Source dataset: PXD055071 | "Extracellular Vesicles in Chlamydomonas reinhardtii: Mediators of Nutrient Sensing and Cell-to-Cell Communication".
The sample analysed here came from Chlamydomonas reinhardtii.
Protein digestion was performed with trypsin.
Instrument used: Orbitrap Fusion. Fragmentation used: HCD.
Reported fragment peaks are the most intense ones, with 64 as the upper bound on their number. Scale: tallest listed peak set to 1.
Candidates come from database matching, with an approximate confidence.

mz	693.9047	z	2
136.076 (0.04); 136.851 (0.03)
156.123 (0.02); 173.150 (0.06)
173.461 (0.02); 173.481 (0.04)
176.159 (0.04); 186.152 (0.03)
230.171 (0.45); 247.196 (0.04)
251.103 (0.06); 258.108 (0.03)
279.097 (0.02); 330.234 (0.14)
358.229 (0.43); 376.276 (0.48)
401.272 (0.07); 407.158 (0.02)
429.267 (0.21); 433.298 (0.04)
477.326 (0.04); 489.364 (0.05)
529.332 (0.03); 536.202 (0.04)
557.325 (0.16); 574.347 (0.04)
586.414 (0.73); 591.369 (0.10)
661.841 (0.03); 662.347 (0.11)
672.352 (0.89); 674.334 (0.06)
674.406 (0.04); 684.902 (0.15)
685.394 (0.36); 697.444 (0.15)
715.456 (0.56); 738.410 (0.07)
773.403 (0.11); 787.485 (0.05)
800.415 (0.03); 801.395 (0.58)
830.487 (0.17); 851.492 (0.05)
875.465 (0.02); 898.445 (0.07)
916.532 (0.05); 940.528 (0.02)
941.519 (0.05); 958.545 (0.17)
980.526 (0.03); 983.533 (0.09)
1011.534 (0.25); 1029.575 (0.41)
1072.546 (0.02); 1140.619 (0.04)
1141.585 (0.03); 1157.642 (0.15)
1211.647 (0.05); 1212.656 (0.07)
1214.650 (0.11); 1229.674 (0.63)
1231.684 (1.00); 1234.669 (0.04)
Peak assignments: whole tag at 230.171, a1 at 330.234, b1 at 358.229, y1 at 376.276, a2 at 401.272, b2 at 429.267, y2 at 489.364, a3 at 529.332, b3 at 557.325, y3 at 586.414, b4 at 672.352, p-H2O²⁺ at 684.902, p-NH3²⁺ at 685.394, y4-H2O at 697.444, y4 at 715.456, a5 at 773.403, b5 at 801.395, y5 at 830.487, b6 at 898.445, y6-H2O at 940.528, y6-NH3 at 941.519, y6 at 958.545, a7 at 983.533, b7 at 1011.534, y7 at 1029.575
Peptide candidates:
- (tmt)-QAQDEPIK(tmt) | confident, 99%
Mods: a TMT 6/10/11-plex tag on the N-terminus and a TMT 6/10/11-plex tag on K8
Molecular formula: C55[13C]8H105N13[15N]2O19
Theoretical neutral mass: 1385.7920 Da
Explained intensity: 67%
Cleavages seen: 7 of 7
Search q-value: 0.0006
Species: Chlamydomonas reinhardtii
Neutral mass: 1385.795 Da
Termini: one end was not made by the enzyme